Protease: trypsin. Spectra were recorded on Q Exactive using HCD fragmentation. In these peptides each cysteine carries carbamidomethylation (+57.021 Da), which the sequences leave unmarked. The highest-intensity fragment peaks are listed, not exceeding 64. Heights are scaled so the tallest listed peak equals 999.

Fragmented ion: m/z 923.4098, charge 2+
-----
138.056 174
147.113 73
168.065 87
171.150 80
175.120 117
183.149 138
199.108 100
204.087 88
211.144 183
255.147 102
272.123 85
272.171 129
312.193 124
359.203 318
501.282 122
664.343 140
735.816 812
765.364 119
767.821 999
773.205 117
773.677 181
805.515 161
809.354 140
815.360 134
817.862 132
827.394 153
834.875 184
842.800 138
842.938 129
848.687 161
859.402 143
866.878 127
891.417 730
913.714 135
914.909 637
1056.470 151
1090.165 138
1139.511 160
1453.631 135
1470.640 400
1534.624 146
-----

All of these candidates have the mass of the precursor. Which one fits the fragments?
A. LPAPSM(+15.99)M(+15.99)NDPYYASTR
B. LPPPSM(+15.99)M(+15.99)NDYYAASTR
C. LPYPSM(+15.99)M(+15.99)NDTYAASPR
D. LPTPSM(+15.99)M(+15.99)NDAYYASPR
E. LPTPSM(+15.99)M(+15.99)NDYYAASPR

E, LPTPSM(+15.99)M(+15.99)NDYYAASPR.

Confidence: almost certain, 99%
Assignments: y_13++ (767.821); y_13-CH4SO++ (735.816); p-CH4SO++ (891.417); p-NH3++ (914.909); y_13-CH4SO (1470.640); y_3 (359.203); y_15-CH4SO++ (834.875); b_2 (211.144); y_10-CH4SO (1139.511); y_7 (827.394); y_9 (1056.470); y_13 (1534.624); y_6 (664.343); a_2 (183.149); y_2 (272.171); y_15++ (866.878); b_3 (312.193); y_5 (501.282); y_1 (175.120); y_2-NH3 (255.147); internal PT (199.108)